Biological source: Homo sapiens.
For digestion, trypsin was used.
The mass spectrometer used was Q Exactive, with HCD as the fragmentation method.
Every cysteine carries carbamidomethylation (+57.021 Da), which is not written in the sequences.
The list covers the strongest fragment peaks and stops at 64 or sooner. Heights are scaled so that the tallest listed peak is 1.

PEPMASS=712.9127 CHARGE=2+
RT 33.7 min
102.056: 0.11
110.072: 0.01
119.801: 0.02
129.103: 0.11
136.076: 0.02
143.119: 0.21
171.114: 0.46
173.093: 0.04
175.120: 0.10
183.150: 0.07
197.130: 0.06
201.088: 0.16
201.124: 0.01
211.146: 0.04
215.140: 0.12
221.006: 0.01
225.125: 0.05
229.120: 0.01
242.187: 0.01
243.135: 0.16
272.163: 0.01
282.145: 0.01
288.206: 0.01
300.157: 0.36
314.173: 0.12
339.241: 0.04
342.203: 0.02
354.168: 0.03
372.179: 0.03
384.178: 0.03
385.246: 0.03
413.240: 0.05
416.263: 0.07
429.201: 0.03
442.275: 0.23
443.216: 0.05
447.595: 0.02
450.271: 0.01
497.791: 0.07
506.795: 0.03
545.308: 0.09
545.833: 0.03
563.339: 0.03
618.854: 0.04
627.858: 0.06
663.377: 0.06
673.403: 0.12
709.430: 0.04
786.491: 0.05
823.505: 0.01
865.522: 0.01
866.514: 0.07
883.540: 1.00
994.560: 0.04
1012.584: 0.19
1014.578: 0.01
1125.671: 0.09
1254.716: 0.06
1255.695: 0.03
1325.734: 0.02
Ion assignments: 102.056 = Imm-E, 143.119 = a2, 171.114 = b2, 173.093 = int(AE-28), 175.120 = y1, 183.150 = int(PL-28), 201.088 = int(AE), 211.146 = int(PL), 215.140 = int(EL-28), 225.125 = int(EL-18), 242.187 = int(LK), 243.135 = int(EL), 272.163 = a3, 282.145 = b3-18, 288.206 = y2, 300.157 = b3, 314.173 = int(AEL), 339.241 = int(PLK), 354.168 = int(ELE-18), 372.179 = int(ELE), 385.246 = a4, 413.240 = b4, 416.263 = y3, 442.275 = y7^2, 443.216 = int(AELE), 497.791 = y8-18^2, 506.795 = y8^2, 545.308 = y4, 563.339 = y9^2, 618.854 = y10-18^2, 627.858 = y10^2, 663.377 = y11^2, 673.403 = y5, 709.430 = int(PLKEQL), 786.491 = y6, 865.522 = y7-18, 866.514 = y7-17, 883.540 = y7, 1012.584 = y8, 1125.671 = y9, 1254.716 = y10
Plausible peptides:
  VAELEPLKEQLR - confident, 99%
Modifications: none
Elemental formula: C63H109N17O20
Calculated mass: 1423.8035 Da
Mass error: +5.2 ppm
Cleavages seen: 11 of 11
From protein: Calcium-binding and coiled-coil domain-containing protein 1 (CALCOCO1, Q9P1Z2)
Location: 335-346
Species: Homo sapiens
Measured neutral mass: 1423.811 Da